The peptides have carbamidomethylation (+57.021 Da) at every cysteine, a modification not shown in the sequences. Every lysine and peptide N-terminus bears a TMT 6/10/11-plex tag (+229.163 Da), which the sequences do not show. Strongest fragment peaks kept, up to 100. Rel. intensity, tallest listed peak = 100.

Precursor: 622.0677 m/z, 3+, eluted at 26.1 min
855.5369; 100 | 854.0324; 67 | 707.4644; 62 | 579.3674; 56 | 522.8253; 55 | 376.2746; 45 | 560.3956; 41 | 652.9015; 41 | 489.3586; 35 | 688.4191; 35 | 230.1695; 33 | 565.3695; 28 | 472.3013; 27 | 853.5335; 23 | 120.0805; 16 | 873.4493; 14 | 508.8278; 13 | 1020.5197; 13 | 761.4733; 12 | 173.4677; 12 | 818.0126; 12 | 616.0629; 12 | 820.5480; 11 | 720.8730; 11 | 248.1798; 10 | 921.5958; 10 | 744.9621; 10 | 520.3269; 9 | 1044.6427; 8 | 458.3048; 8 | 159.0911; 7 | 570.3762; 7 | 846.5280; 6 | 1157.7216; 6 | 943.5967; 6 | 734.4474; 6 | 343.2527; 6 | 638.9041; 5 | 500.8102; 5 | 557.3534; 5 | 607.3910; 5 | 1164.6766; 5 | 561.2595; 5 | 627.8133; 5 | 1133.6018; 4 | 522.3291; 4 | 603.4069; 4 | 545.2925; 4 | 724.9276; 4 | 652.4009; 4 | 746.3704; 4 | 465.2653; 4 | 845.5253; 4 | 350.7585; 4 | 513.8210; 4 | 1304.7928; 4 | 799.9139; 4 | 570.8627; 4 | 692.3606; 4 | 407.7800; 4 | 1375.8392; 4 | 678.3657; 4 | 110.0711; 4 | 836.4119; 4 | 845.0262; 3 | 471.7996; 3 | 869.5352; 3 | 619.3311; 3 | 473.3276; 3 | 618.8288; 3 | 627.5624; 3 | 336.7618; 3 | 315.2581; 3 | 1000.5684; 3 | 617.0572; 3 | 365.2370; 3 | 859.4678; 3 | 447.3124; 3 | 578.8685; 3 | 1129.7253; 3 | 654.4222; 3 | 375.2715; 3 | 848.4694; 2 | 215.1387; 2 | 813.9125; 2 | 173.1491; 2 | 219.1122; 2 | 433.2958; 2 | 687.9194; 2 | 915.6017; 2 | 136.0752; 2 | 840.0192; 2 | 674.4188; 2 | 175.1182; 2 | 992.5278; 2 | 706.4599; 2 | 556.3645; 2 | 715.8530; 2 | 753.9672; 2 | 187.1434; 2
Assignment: LKGGETIFALK (99%)
Modified residues: only the fixed ones | Calculated monoisotopic mass: 1863.1802 Da | Precursor error: +0.6 ppm | Intensity explained: 52% | Cleavages seen: 9 of 10 | Protein: Protein kinase domain-containing protein (CTHT_0070670, G0SHN5) | Observed mass: 1863.181 Da | Stretches of unproven order: none
Annotation:
Imm-F	120.0805
int. TI-CO	187.1434
int. TI	215.1387
int. FA	219.1122
tag ion	230.1695
a1	315.2581
b1	343.2527
b2 2+	350.7585
y1	376.2746
b4 2+	407.7800
b5 2+	472.3013
y2	489.3586
b6-H2O 2+	513.8210
b6 2+	522.8253
y3	560.3956
b7 2+	579.3674
prec-H2O 3+	616.0629
b8 2+	652.9015
b9 2+	688.4191
y4	707.4644
b10 2+	744.9621
y10 2+	761.4733
y5	820.5480
a5	915.6017
y6	921.5958
b5	943.5967
b6	1044.6427
a7	1129.7253
b7	1157.7216
y9	1164.6766
b8	1304.7928
b9	1375.8392

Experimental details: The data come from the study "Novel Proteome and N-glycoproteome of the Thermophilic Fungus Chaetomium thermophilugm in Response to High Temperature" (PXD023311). Sample source (organism): Thermochaetoides thermophila. Sample details: strain: CGMCC 3.17990; material: mycelium; medium: CCM medium; time: 3 days growth; temperature: 30, 50 and 55 °C mixed in one TMT set; fraction: 9. Proteins were digested with trypsin. How were the spectra acquired? On Q Exactive Plus, using HCD.